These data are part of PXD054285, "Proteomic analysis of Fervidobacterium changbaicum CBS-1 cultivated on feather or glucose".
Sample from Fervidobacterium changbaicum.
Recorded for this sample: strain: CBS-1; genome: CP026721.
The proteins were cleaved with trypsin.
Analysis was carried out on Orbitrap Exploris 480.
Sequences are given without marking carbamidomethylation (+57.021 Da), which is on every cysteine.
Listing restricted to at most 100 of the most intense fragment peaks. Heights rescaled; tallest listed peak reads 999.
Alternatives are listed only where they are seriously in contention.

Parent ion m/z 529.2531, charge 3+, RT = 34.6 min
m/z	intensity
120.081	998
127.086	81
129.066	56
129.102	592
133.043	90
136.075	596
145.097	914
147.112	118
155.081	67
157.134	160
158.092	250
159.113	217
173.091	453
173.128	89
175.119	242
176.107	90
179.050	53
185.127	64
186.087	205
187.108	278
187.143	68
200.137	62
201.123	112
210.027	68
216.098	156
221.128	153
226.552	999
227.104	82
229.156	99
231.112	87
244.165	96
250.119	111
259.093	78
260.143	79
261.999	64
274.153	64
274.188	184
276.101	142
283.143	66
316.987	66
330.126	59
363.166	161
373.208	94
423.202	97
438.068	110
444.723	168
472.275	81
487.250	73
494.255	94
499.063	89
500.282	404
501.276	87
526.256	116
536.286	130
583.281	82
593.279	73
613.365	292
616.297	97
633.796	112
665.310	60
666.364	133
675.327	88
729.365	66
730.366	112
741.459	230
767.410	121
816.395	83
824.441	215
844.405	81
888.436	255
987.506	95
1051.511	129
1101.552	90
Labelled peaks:
ion	m/z
y1	175.119
y3	423.202
y4	536.286
y6	730.366
y8	888.436
y8^2	444.723
y9	1051.511
y9^2	526.256
y10^2	583.281
y11^2	633.796
b2	173.091
y1-17	158.092
y6-64	666.364
y8-64	824.441
y9-64	987.506
y9-64^2	494.255
b2-18	155.081
a2	145.097
int(GTG)	216.098
int(FTN)	363.166
imm F	120.081
imm Y	136.075
Peptide call: TAFTNYGTGHIM(ox)TR
ID confidence: firm, 99%
Theoretical neutral mass: 1584.7355 Da; Precursor mass error: +1.3 ppm; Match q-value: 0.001; From protein: Maltose/maltodextrin transport system permease protein (CBS1_02380, A0ABX5QQJ9); Observed mass: 1584.737 Da